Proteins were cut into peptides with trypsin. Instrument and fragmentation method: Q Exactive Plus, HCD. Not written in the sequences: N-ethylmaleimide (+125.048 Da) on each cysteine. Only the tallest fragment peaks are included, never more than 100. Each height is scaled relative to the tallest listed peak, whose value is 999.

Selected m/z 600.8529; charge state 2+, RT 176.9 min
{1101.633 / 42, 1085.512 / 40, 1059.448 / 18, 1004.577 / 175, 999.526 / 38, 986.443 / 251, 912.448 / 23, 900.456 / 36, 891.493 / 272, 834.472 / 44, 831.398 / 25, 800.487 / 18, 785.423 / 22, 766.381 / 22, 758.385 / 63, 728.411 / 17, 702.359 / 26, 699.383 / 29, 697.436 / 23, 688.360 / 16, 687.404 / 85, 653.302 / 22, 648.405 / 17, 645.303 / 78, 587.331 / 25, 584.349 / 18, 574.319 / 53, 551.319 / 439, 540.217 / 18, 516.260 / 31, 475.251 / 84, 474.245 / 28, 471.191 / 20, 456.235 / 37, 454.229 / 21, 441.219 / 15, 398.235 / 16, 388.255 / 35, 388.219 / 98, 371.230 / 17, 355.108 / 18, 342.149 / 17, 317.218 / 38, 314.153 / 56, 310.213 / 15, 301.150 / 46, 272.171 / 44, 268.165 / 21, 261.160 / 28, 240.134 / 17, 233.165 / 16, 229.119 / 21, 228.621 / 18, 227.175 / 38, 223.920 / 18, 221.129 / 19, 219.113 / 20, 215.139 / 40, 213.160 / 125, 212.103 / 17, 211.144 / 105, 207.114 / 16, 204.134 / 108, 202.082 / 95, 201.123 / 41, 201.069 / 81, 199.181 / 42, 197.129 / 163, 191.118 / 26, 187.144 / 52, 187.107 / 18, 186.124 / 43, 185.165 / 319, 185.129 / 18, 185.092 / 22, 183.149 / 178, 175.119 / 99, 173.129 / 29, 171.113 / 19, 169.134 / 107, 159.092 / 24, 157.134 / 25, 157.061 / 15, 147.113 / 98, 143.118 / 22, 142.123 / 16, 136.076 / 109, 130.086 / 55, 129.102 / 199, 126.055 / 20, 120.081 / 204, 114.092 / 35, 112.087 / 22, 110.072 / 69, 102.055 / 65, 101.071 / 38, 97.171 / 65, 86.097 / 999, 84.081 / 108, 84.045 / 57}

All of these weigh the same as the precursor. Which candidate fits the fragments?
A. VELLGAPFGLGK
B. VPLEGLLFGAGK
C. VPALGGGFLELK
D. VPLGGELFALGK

Candidate D, VPLGGELFALGK.

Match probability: 99%
Matched peaks: y(1) = 147.113, y(2) = 204.134, y(3) = 317.218, y(4) = 388.255, y(6) = 648.405, y(8) = 834.472, y(9) = 891.493, y(10) = 1004.577, y(11) = 1101.633, y(11)^2 = 551.319, b(2) = 197.129, b(3) = 310.213, y(1)-18 = 129.102, y(1)-17 = 130.086, y(2)-18 = 186.124, y(2)-17 = 187.107, y(4)-17 = 371.230, a(2) = 169.134, LG-28 internal = 143.118, AL-28 internal = 157.134, LG internal = 171.113, PL-28 internal = 183.149, AL internal = 185.129, FA-28 internal = 191.118, PL internal = 211.144, FA internal = 219.113, LF-28 internal = 233.165, LF internal = 261.160, PLG internal = 268.165, PLGGE internal = 454.229, imm E-18 = 84.045, imm K-17 = 84.081, imm L/I = 86.097, imm E = 102.055, imm F = 120.081